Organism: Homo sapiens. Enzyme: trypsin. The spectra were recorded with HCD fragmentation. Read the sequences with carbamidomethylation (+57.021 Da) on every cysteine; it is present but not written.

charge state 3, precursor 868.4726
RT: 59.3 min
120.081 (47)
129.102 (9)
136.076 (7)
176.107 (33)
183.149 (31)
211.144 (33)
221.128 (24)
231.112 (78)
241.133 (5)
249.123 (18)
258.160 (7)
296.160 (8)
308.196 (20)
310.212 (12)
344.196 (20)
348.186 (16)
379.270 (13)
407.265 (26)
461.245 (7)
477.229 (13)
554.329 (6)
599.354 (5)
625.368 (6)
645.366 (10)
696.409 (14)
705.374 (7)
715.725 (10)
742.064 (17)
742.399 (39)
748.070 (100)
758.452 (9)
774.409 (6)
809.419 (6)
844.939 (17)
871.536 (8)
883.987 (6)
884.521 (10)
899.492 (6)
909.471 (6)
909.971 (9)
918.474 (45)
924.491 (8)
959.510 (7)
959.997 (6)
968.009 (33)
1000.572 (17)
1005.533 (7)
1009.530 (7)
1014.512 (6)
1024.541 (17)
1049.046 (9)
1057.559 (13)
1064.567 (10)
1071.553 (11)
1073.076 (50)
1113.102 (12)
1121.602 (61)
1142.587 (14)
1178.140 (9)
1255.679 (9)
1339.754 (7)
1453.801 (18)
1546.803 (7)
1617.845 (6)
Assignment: FTLPPLVFAAYQLAFRYKENSK
Reliability: 99%
PTMs: none
Formula: C126H187N29O31
Monoisotopic mass: 2602.3948 Da
Bonds covered: 15 of 21
Observed mass: 2602.396 Da
Residues whose order the peaks leave open: F1-T2, Y11-Q12, R16-K18, N20-K22
Interpreted peaks:
ion	m/z
F immonium	120.081
y1-H2O	129.102
Y immonium	136.076
int(LP-CO)	183.149
int(LP)	211.144
a2	221.128
b2-H2O	231.112
b2	249.123
int(LPP)	308.196
int(PLV)	310.212
b3-H2O	344.196
y3	348.186
int(PPLV)	407.265
y4	477.229
int(PPLVF)	554.329
int(PLVFAA)	599.354
int(PPLVFA)	625.368
y19+++	748.070
y13++	809.419
y14++	844.939
y15-H2O++	909.471
y15-NH3++	909.971
y15++	918.474
y7	924.491
y16++	968.009
y17++	1024.541
y18-NH3++	1064.567
y8	1071.553
y18++	1073.076
y19-NH3++	1113.102
y19++	1121.602
y9	1142.587
y20++	1178.140
y10	1255.679
y12	1546.803
y13	1617.845